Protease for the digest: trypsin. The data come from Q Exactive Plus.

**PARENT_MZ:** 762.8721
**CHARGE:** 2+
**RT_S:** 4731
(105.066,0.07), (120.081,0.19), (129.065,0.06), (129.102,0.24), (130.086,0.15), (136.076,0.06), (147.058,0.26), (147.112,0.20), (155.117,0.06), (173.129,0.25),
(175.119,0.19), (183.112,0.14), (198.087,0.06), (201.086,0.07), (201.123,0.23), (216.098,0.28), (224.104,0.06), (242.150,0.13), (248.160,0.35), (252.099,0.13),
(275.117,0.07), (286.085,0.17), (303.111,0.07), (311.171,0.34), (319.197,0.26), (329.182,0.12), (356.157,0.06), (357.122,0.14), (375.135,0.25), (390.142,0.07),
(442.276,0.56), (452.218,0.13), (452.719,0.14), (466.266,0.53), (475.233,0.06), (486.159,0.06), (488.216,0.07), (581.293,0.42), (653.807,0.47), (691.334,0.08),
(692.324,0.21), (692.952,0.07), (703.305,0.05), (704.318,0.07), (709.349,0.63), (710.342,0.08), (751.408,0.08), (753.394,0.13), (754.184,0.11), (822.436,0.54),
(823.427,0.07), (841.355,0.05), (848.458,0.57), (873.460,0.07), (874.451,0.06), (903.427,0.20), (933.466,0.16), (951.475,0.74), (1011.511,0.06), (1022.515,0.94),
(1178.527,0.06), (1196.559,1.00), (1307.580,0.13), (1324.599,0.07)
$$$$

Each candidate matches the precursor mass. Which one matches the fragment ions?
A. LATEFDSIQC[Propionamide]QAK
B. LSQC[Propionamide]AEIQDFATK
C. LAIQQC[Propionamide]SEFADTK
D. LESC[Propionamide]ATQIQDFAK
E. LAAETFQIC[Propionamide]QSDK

Choice B (LSQC[Propionamide]AEIQDFATK).

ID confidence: probable
Annotated peaks:
120.081  Imm-F
129.102  y1-H2O
130.086  y1-NH3
147.112  y1
173.129  a2
183.112  b2-H2O
198.087  internal SQ-H2O
201.086  internal AE
201.123  b2
216.098  internal SQ
242.150  internal IQ
248.160  y2
275.117  internal QC[Propionamide]-CO
303.111  internal QC[Propionamide]
311.171  b3-H2O
319.197  y3
329.182  b3
357.122  internal C[Propionamide]AE-H2O
375.135  internal C[Propionamide]AE
390.142  internal SQC[Propionamide]
466.266  y4
488.216  internal C[Propionamide]AEI
581.293  y5
653.807  y11-H2O^2
691.334  y6-H2O
692.324  y6-NH3
703.305  b6
709.349  y6
822.436  y7
933.466  y8-H2O
951.475  y8
1022.515  y9
1196.559  y10
1307.580  y11-NH3